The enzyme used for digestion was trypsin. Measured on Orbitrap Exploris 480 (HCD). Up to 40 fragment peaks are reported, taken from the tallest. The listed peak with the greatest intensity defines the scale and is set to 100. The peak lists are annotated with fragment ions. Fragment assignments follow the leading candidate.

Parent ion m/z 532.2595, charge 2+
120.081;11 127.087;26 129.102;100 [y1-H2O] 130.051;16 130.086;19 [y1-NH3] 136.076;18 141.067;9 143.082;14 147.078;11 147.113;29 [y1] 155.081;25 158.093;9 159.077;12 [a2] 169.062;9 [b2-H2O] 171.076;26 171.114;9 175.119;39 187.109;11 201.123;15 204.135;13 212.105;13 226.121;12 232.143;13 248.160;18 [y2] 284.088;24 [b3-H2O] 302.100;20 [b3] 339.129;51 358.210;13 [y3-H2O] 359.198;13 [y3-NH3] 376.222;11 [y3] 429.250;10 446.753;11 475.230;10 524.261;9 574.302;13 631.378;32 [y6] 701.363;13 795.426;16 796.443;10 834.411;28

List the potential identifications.
  EGDMVGVQTK | firm

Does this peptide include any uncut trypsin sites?
There are none.

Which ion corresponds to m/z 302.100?
The m/z 302.100 peak is b3, meaning the first 3 residues (EGD), charge 1+.

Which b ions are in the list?
b3.